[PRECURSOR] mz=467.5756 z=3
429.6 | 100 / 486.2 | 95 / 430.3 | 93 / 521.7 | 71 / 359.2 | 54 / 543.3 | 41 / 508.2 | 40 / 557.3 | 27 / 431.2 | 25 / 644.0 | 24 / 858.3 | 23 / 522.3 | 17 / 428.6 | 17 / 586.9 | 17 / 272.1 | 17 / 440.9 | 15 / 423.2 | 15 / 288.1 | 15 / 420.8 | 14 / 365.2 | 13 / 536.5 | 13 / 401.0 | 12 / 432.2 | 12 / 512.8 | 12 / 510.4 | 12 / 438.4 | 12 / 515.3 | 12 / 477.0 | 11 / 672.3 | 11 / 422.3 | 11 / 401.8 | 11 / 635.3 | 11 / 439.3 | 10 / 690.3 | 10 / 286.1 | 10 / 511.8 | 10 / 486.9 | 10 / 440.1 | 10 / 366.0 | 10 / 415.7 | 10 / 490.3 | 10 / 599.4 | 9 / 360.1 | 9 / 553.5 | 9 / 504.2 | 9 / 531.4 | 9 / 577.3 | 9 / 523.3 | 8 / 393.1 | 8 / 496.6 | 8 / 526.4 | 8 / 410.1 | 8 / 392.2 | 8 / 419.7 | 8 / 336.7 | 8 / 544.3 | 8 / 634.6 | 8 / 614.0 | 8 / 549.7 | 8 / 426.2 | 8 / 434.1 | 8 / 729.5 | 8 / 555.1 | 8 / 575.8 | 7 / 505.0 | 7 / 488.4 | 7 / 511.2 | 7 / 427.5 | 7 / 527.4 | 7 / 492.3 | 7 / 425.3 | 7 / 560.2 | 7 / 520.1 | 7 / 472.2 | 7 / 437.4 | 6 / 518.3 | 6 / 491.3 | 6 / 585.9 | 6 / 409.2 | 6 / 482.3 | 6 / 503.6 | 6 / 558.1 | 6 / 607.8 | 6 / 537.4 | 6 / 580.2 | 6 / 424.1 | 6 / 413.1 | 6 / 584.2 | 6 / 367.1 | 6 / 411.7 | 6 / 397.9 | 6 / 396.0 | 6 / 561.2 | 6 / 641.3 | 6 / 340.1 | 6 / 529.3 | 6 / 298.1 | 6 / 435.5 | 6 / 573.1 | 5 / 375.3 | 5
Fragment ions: {"y2 +LR": 288.1, "y3 +A": 359.2, "y4 +A": 430.3, "y5 +L": 543.3, "b9^2": 486.2, "b10^2 +A": 521.7, "b11^2 +A": 557.3, "b12^2 +L": 614.0, "b5^2 or y5^2": 272.1, "y6^2 or b6^2": 336.7, "b7^2 or y7^2": 365.2, "b8^2 or y8^2": 429.6, "b6 or y6": 672.3, "b8 or y8": 858.3, "y3 isotope": 360.1, "y4 isotope": 431.2, "y5 isotope": 544.3}
Peptide matches: {"DPRSSEGELAALR": 0.99}
Mods: none
Formula: C57H97N19O22
Theoretical neutral mass: 1399.7056 Da
Precursor mass error: -0.4 ppm
Backbone bonds with an ion: 5 of 12
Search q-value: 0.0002
Organism: Schizosaccharomyces pombe

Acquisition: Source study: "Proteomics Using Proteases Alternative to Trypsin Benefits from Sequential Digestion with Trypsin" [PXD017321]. The sample derives from Schizosaccharomyces pombe OY26. Experimental condition: strain: oy26; material: whole cell lysate; extract: in-gel digest with AspN. The enzyme used for digestion was Asp-N. Spectra were acquired by CID fragmentation; the instrument was LTQ Orbitrap Elite. Fragment m/z values are accurate only to about 0.5.